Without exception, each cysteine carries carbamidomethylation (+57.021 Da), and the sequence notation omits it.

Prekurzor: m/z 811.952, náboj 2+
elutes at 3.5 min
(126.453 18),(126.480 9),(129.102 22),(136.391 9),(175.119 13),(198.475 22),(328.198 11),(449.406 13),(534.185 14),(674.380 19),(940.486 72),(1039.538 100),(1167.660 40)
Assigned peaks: y1 +R at 175.119 | y6 at 674.380 | y8 +EH at 940.486 | y9 +V at 1039.538 | y10 +K at 1167.660 | b4 at 328.198
Peptide: AGKAQKVEHTEGVLR, probability 90%
Modified residues: none
Elemental formula: C69H119N23O22
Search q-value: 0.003
Order not fixed by the main ion series: A1-A4, E8-H9, T10-L14

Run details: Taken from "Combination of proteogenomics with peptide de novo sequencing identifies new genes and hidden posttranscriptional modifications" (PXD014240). Sample origin: Sordaria macrospora. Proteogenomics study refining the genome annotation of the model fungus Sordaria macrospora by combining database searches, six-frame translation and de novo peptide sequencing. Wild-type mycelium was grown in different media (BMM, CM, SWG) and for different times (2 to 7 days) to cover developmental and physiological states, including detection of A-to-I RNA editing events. Sample conditions: strain: R19027 (wild type); genotype: wild type; genome: PRJNA391581; material: mycelium; time: 7 days; medium: BMM liquid medium; method: trypsin digestion, pH 8. Protein digestion was performed with trypsin.